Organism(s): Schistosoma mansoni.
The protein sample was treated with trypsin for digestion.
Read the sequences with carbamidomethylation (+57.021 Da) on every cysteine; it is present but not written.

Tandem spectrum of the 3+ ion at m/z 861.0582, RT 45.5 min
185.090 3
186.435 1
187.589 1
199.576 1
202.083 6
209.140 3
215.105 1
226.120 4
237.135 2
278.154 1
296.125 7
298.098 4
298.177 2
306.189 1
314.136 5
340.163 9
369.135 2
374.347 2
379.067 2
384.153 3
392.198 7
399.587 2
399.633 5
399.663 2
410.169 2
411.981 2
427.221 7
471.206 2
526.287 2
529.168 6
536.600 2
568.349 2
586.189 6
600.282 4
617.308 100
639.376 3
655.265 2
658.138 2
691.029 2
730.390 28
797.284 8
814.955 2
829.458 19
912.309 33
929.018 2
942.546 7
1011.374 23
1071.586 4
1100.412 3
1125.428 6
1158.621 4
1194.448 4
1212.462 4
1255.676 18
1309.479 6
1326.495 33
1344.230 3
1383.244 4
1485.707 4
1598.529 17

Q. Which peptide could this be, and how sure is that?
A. HCACGPNDVNSNPSELVLPQNMK
Reliability: almost certain, 99%
Other possibilities: nothing close

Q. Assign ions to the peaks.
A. y2 (278.154), y3 (392.198), y5 (617.308), y6 (730.390), y7 (829.458), y8 (942.546), y9 (1071.586), y10 (1158.621), y11 (1255.676), b2 (298.098), b3 (369.135), b4 (529.168), b5 (586.189), b7 (797.284), b8 (912.309), b9 (1011.374), b10 (1125.428), b11 (1212.462), b12 (1326.495), y5-17 (600.282), b11-18 (1194.448), b12-17 (1309.479), internal NS (202.083), internal DV (215.105), internal PQ (226.120), internal PSE-18 (296.125), internal PSE (314.136), internal PQN (340.163), internal GPND (384.153), internal PSEL (427.221), internal PQNM (471.206), internal PSELV (526.287), internal PSELVL (639.376)

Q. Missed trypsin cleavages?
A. Zero.

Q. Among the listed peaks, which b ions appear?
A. b2, b3, b4, b5, b7, b8, b9, b10, b11 and b12.